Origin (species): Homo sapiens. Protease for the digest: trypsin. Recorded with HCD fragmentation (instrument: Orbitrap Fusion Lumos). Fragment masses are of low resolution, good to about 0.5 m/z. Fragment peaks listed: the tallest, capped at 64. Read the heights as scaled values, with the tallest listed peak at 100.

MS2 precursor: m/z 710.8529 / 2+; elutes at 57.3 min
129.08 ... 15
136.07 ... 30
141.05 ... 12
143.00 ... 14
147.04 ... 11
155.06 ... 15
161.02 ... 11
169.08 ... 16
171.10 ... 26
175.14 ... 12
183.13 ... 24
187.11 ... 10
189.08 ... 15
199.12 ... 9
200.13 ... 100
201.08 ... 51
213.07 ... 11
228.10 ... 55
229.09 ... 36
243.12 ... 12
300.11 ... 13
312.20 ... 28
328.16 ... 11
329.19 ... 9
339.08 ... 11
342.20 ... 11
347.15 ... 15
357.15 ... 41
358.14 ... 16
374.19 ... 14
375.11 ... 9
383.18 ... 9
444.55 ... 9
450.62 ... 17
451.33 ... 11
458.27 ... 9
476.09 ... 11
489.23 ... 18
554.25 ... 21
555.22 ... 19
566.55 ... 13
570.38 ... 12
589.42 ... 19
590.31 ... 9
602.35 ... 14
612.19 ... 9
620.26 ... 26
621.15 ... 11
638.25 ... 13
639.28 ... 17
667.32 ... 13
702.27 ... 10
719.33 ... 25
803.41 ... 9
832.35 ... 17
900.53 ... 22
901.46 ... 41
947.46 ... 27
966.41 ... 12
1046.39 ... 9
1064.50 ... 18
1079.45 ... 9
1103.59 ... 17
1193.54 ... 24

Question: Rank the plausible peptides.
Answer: STEGVDIVMDNLK
P(correct): 0.99

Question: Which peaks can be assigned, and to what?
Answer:
129.08 y1-H2O+
147.04 y1+
161.02 a2+
171.10 b2-H2O+
189.08 b2+
243.12 y2-NH3+
300.11 b3-H2O+
347.15 a4+
357.15 b4-H2O+
374.19 y3+
375.11 b4+
489.23 y4+
620.26 y5+
621.15 y5+ isotope
667.32 y12++
702.27 b7+
719.33 y6+
832.35 y7+
947.46 y8+
1046.39 y9+
1103.59 y10+

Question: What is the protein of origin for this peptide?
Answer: WD repeat- and FYVE domain-containing protein 4 (WDFY4, Q6ZS81), residues 1673 to 1685.

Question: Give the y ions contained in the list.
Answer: y1, y3, y4, y5, y6, y7, y8, y9, y10 and y12.